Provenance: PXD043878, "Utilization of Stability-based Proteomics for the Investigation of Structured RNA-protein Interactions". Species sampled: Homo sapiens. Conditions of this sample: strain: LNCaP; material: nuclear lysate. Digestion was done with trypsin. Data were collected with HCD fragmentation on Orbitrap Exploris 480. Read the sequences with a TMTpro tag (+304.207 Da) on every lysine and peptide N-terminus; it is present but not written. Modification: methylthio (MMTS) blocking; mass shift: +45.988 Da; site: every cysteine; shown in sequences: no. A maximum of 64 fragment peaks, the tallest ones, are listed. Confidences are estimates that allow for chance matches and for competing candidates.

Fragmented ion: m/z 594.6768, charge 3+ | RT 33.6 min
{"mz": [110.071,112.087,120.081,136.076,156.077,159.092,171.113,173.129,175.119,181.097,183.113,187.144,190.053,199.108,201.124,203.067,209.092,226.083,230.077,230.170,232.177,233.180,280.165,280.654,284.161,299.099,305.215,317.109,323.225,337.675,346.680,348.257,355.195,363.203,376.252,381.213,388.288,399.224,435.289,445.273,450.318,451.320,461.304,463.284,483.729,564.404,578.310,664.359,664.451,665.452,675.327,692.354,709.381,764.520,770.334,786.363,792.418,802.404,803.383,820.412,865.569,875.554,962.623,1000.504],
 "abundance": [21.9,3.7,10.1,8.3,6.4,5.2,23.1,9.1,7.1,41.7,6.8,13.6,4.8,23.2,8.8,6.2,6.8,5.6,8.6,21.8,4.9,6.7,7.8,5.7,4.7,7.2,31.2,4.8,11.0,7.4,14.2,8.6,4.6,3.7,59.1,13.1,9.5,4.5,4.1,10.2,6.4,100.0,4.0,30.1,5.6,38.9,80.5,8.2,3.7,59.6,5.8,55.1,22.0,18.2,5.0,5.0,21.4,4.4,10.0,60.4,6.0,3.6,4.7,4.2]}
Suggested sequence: ASDNQPTVTIK (near certain, 99%)
Mods: only the fixed ones; Precursor error: -5.3 ppm; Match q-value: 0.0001; From protein: Endoplasmic reticulum chaperone BiP (HSPA5, P11021); Measured neutral mass: 1781.009 Da; Cleavage: one end was not made by the enzyme
Peak labels:
y1 451.32
y2 564.40
y3 665.45
y4 764.52
y5 865.57
y6 962.62
b1 376.25
b2 463.28
b3 578.31
b4 692.35
b5 820.41
b2-H2O 445.27
b4-NH3 675.33
b5-H2O 802.40
b5-NH3 803.38
b7-H2O 1000.50
a1 348.26
a2 435.29
a4 664.36
a5 792.42
int PT-CO 171.11
int TV-CO 173.13
int PT-H2O 181.10
int TV-H2O 183.11
int PT 199.11
int TV 201.12
int SD 203.07
int DN 230.08
int SDN-H2O 299.10
int SDN 317.11
int PTVT 399.22
whole tag 305.22